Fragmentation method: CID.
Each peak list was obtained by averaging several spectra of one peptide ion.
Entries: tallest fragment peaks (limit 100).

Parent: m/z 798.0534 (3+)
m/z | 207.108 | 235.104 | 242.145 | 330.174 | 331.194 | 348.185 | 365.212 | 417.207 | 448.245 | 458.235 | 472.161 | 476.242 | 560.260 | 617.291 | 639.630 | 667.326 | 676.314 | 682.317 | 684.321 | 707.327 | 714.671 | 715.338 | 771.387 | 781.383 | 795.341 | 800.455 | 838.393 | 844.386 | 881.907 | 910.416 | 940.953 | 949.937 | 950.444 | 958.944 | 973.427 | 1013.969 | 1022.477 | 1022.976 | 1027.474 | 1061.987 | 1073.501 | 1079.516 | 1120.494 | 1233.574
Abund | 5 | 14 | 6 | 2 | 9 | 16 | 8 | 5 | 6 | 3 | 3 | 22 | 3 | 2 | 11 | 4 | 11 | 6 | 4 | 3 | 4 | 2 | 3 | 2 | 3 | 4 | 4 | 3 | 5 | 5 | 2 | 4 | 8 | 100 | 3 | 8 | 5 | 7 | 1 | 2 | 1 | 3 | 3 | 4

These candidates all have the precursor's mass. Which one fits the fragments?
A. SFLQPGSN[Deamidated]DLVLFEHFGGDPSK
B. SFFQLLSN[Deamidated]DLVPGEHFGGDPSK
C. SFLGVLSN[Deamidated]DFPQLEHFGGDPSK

Candidate A: SFLQPGSN[Deamidated]DLVLFEHFGGDPSK.

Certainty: almost certain, 99%
Labelled peaks: a2 (207.108), b2 (235.104), LQ internal (242.145), b3-H2O (330.174), y3 (331.194), b3 (348.185), a4 (448.245), b4-H2O (458.235), PGSN[Deamidated]D internal (472.161), b4 (476.242), y6 (560.260), y11 2+ (617.291), y19 3+ (682.317), y7 (707.327), y15 2+ (838.393), y8 (844.386), y16 2+ (881.907), y17 2+ (910.416), y18-H2O 2+ (949.937), y18-H2O 2+ isotope (950.444), y18 2+ (958.944), y9 (973.427), y19-H2O 2+ (1013.969), y19 2+ (1022.976), y20 2+ (1079.516), y10 (1120.494), y11 (1233.574)